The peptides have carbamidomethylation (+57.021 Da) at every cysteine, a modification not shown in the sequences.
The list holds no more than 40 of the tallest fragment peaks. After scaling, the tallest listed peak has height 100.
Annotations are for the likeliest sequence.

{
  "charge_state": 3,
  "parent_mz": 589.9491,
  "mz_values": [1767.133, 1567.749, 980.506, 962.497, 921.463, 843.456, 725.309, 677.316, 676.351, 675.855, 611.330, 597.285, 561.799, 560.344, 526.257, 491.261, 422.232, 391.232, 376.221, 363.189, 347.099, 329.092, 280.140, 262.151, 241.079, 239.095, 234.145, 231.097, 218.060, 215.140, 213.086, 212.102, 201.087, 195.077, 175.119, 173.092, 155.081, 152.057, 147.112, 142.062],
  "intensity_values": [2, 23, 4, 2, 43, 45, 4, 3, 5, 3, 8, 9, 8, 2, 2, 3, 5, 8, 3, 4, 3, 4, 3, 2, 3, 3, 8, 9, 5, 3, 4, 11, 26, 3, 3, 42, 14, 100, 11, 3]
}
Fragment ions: 147.112 -> y1 +K, 234.145 -> y2 +S, 376.221 -> y4 +AA, 560.344 -> y6 +IA, 843.456 -> y9 +PAD, 422.232 -> y9++, 980.506 -> y10 +H, 561.799 -> y12++ +AA, 611.330 -> y13++ +V, 675.855 -> y14++ +E, 1567.749 -> y16 +GC, 201.087 -> b2 +AE, 962.497 -> y10-H2O, 173.092 -> a2, 218.060 -> int(GC), 280.140 -> int(AAH), 329.092 -> int(EGC-H2O), 347.099 -> int(EGC)
Proposed peptide: AEGCEVAAHPADIAAASK
Estimated confidence: 0.99
Molecular formula: C73H118N22O27S
Calculated mass: 1766.8257 Da
Intensity explained: 46%
Bonds covered: 10 of 17
Organism: Caenorhabditis elegans
Precursor neutral mass: 1766.825 Da

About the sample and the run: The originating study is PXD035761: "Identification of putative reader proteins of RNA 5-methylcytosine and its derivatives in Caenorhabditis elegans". Derived from Caenorhabditis elegans. Sample details: material: whole worm lysate, RNA bait pulldown; time: gravid adult; medium: NGM plates with E. coli HB101. Digestion of the proteins employed trypsin. The instrument in this experiment was Q Exactive. Peaks come from MaxQuant's processed lists, in which most multiply charged fragments are given as 1+.